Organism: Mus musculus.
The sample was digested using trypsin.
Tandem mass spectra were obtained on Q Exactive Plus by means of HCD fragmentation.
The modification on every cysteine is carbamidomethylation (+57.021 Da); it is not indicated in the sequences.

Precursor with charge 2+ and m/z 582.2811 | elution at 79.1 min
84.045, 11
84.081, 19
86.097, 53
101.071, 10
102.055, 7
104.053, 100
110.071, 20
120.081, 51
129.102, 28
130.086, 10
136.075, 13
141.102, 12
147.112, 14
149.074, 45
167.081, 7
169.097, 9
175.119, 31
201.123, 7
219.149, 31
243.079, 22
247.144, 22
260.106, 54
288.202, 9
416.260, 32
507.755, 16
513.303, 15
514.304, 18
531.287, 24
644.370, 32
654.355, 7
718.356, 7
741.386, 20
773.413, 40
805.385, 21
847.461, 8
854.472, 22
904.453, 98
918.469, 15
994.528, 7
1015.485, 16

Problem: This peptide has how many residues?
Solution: Residues: 9.

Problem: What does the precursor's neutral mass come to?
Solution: Result 1162.548 Da; calc: (m/z − 1.00728) × 2.

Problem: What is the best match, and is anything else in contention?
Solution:
1. MQMEIDQLR 99%

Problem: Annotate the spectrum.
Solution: 104.05 [imm(M)], 904.45 [y7], 260.11 [b2], 86.10 [imm(L/I)], 773.41 [y6], 644.37 [y5], 416.26 [y3], 175.12 [y1], 531.29 [y4], 243.08 [b2-NH3], 507.76 [y8-H2O++], 1015.49 [y8-NH3], 84.05 [imm(E-H2O)], 101.07 [imm(Q)], 288.20 [y2], 102.06 [imm(E)]